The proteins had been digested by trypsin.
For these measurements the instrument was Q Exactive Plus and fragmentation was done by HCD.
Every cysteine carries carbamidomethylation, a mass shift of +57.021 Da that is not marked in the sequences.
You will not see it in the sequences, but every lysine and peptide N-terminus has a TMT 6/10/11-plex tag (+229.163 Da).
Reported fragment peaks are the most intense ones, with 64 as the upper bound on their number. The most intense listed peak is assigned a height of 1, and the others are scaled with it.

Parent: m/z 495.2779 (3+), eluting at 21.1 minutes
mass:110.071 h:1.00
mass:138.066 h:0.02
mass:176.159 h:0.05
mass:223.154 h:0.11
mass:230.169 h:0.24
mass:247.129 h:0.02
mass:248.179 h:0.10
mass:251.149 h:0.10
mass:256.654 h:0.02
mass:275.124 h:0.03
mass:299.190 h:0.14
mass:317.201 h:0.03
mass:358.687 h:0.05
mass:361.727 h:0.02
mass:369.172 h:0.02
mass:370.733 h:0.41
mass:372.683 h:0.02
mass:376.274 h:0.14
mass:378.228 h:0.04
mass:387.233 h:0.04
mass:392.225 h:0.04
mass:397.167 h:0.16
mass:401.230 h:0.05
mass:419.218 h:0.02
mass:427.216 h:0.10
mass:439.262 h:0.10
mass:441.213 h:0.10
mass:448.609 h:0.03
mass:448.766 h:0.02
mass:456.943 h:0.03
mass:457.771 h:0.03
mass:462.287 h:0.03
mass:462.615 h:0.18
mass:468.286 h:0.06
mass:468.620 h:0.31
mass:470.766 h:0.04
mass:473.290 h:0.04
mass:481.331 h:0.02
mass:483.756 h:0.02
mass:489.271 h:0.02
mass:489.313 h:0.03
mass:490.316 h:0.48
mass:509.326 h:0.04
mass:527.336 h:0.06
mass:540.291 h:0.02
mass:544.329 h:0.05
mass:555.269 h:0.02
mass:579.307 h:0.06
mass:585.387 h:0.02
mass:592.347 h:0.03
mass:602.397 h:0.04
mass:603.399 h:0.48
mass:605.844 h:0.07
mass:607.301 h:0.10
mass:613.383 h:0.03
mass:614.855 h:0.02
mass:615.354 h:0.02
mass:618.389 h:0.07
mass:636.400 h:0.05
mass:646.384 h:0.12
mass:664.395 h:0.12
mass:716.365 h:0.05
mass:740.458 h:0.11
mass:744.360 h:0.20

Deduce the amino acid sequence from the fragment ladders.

Precursor m/z 495.2779, charge 3+, neutral mass 1482.812 Da.

y series, reading in from the C-terminus, initial value water plus a proton (19.018):
y1 376.274: +357.256 = K(+229.16)
y2 490.316: +114.042 = N
y3 603.399: +113.083 = L/I
y4 740.458: +137.059 = H
From the last y ion to the whole peptide (MH+): 743.36 = residues left unassigned

The b ions, taken from the N-terminus, build up from a proton (1.007):
b1 397.167: +396.160 = S(+79.97) with the terminal +229.16
b3 607.301: +210.134 = tentatively L/I + P, order unknown
b4 744.360: +137.059 = H

Together the steps give S(+79.97)(210.134 Da)HHLNK, with each open stretch written as its mass. L stands for leucine or isoleucine, which have the same mass.

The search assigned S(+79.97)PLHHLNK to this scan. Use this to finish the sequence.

- PL: calculated 210.137, observed 210.134
Its calculated mass is 1482.811 Da, and the precursor gives 1482.812.

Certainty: secure, 99%
Annotation: {"y1 +K": 376.274, "y2 +N": 490.316, "y3 +L": 603.399, "y4 +H": 740.458, "y4(2+)": 370.733, "y5(2+) +H": 439.262, "y7(2+) +PL": 544.329, "b1 +S(+79.97)": 397.167, "b3 +PL": 607.301, "b4 +H": 744.360, "b4(2+)": 372.683, "b5(2+) +H": 441.213, "y2-17": 473.290, "y3-18": 585.387, "b3-98": 509.326, "b4-98": 646.384, "b5-98(2+)": 392.225, "b6-98(2+)": 448.766, "a1": 369.172, "a3": 579.307, "a4": 716.365, "p-98(3+)": 462.615, "p-18(3+)": 489.271, "int LH-28": 223.154, "int HH-28": 247.129, "int LH": 251.149, "int HH": 275.124, "imm H": 110.071, "intact tag": 230.169}